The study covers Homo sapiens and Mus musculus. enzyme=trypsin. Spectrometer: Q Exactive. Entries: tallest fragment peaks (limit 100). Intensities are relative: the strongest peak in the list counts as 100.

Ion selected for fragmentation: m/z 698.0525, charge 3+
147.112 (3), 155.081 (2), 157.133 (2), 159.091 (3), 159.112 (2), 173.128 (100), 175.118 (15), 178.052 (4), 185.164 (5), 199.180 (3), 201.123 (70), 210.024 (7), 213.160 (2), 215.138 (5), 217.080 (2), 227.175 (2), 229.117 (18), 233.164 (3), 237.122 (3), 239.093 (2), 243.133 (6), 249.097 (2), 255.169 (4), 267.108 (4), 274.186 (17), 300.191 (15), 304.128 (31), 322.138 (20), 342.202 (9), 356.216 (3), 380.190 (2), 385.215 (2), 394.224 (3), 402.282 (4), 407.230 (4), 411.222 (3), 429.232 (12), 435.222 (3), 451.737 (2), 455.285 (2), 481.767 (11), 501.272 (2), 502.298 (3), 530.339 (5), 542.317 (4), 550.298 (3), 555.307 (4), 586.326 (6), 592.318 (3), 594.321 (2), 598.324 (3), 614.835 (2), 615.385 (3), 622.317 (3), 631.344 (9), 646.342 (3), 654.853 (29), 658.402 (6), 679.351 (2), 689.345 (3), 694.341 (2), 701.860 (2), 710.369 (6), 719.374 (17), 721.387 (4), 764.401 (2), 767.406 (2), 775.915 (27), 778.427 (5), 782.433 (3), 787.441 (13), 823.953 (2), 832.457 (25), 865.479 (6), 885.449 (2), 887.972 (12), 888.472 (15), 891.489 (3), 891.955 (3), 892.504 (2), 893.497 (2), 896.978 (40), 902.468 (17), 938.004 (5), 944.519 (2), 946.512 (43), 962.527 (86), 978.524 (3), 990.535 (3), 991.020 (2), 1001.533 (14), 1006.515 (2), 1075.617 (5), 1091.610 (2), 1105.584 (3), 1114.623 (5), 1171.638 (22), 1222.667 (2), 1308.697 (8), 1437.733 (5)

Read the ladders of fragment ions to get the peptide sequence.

The precursor at m/z 698.0525, charge 3+, has a neutral mass of 2091.136 Da.

Beginning at water plus a proton (19.018), read the y ions from the C-terminus:
y1 175.118: +156.100 = R
y2 274.186: +99.068 = V
y3 402.282: +128.096 = K
y4 530.339: +128.057 = Q
y5 658.402: +128.063 = Q
y6 787.441: +129.039 = E
y7 902.468: +115.027 = D
y8 1001.533: +99.065 = V
y9 1114.623: +113.090 = L/I
y10 1171.638: +57.015 = G
y11 1308.697: +137.059 = H
y12 1437.733: +129.036 = E
Going from the last y ion to the whole peptide (MH+): 654.41 = unidentified residues

b ladder, read from the N-terminal end, beginning with a proton (1.007):
b2 201.123: +200.116 = possibly L/I + S, or T + V (order not shown)
b3 300.191: +99.068 = V
b4 429.232: +129.041 = E
b5 542.317: +113.085 = L/I
b ion 978.524: +436.207 = unidentified residues
b ion 1091.610: +113.086 = L/I

b 542.317 plus y 1437.733 differs from the neutral mass plus two protons by 113.10 = L/I

Reading, N- to C-terminus: [200.116 Da]VELLEHGLVDEQQKVR (unresolved stretches are given as masses). Any L could be I.

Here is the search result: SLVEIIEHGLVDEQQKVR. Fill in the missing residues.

- SL: calculated 200.116, observed 200.116
Total: 2091.132 Da calculated, 2091.136 Da from the precursor.

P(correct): 0.99
Peak assignments: y1 175.118 | y2 274.186 | y3 402.282 | y4 530.339 | y5 658.402 | y6 787.441 | y6 2+ 394.224 | y7 902.468 | y7 2+ 451.737 | y8 1001.533 | y8 2+ 501.272 | y9 1114.623 | y10 1171.638 | y10 2+ 586.326 | y11 1308.697 | y11 2+ 654.853 | y12 1437.733 | y12 2+ 719.374 | y13 2+ 775.915 | y14 2+ 832.457 | y15 2+ 896.978 | y15 3+ 598.324 | y16 2+ 946.512 | y16 3+ 631.344 | b2 201.123 | b3 300.191 | b4 429.232 | b5 542.317 | b9 978.524 | b10 1091.610 | y6-H2O 2+ 385.215 | y11-NH3 2+ 646.342 | y12-H2O 2+ 710.369 | y13-NH3 2+ 767.406 | y15-H2O 2+ 887.972 | y15-NH3 2+ 888.472 | y16-NH3 2+ 938.004 | b4-H2O 411.222 | a2 173.128 | internal-LV-CO 185.164 | internal-II-CO 199.180 | internal-LV 213.160 | internal-EI-CO 215.138 | internal-II 227.175 | internal-VE 229.117 | internal-EI 243.133 | internal-EH-H2O 249.097 | internal-EH 267.108 | internal-LVE 342.202 | internal-EII 356.216 | internal-IEH 380.190 | internal-LVEI 455.285